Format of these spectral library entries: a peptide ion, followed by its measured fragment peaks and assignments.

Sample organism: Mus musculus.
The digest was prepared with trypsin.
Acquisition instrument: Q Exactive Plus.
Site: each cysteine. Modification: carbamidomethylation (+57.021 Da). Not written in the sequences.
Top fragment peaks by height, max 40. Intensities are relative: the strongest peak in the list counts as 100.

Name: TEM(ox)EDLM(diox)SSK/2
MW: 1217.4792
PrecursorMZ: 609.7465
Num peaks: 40
86.097 8 imm. L/I
101.071 6
102.055 7 imm. E
110.071 28
129.102 21 y_1-H2O
130.086 8 y_1-NH3
140.070 13
147.112 17 y_1
168.065 14
175.119 7
185.092 12
195.076 9
203.102 75 a_2
209.139 8
213.087 8 b_2-H2O
231.097 42 b_2
234.145 13 y_2
237.134 30
246.180 7
259.073 12 int(EM(ox)-H2O)
277.085 7 int(EM(ox))
321.176 30 y_3
355.069 9
364.234 100
383.239 42
435.307 11
462.702 22
463.302 37
484.207 23 y_4
577.749 9 p-CH4SO^2
597.290 26 y_5
601.309 15
601.799 7
712.317 33 y_6
759.407 6
823.344 10 y_7-H2O
841.359 37 y_7
924.396 39 y_8-CH4SO
963.495 11
988.395 35 y_8
Match confidence: very likely

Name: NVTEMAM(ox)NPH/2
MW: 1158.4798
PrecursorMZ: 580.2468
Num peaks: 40
84.045 14 imm. E-H2O
84.081 17
86.097 28
87.056 5 a_1
88.039 8
101.071 9
102.055 12 imm. E
110.071 19 imm. H
120.080 10
127.086 5
129.102 26
136.075 5
141.102 16
147.112 10
156.076 16 y_1
169.096 22
173.128 3 int(VT-CO)
175.119 15
186.123 100 a_2
201.122 4 int(VT)
203.102 11 int(TE-CO)
214.118 35 b_2
231.097 15 int(TE)
235.117 12 y_2-H2O
241.080 9
253.129 37 y_2
259.091 4
297.154 5 b_3-H2O
315.163 4 b_3
367.170 11 y_3
479.365 9
514.207 9 y_4
544.318 14
585.240 13 y_5
643.388 3
652.281 11 y_6-CH4SO
716.282 19 y_6
845.321 4 y_7
882.375 16 y_8-CH4SO
946.368 14 y_8
Match confidence: near certain

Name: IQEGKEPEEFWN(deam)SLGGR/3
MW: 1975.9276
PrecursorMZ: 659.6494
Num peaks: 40
136.075 93
147.112 16
159.091 60 imm. W
199.071 15
216.097 28
225.122 12 b_2-NH3
226.081 13
242.150 23 b_2
244.092 36
289.161 15 y_3
317.188 15
398.720 41
402.243 12 y_4
423.188 12
426.198 15
444.208 13 int(EGKE)
489.276 55 y_5
510.289 11
538.217 16
555.240 14
589.245 16
604.303 100 y_6
653.244 29
661.365 20
760.434 17
775.329 16
790.382 46 y_7
824.434 19
831.425 16
839.320 23
907.919 11
923.489 12
937.451 15 y_8
953.361 15
960.464 23
990.421 14
1040.484 13 b_9
1054.416 17
1073.546 22
1292.586 38 y_11
Match confidence: near certain